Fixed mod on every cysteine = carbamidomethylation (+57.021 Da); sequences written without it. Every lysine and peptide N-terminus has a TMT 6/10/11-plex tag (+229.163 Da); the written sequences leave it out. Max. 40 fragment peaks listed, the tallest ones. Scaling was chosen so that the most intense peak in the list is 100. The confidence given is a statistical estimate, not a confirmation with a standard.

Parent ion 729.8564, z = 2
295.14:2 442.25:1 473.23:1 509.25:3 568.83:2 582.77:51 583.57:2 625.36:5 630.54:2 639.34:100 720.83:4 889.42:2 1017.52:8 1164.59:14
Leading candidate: WGTDEAQFIY - 0.90
Mods: only the fixed ones
Precursor neutral mass: 1457.698 Da
Termini: one end was not made by the enzyme
Peak labels:
295.14 2 y2
442.25 1 y3
473.23 1 b2
509.25 3 b7^2
568.83 2 unassigned
582.77 51 unassigned
583.57 2 unassigned
625.36 5 unassigned
630.54 2 unassigned
639.34 100 unassigned
720.83 4 parent-18^2
889.42 2 b6
1017.52 8 b7
1164.59 14 b8

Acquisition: Taxon: Rattus norvegicus. The sample: strain: Han Wistar (RjHan:WI); time: 12 weeks on diet; diet: CDAA and CSAA animals mixed in one TMT plex. The proteins had been digested by trypsin. Instrument used: Orbitrap Fusion Lumos. Fragmentation used: CID. Low-resolution MS/MS; allow 0.5 m/z on fragment masses.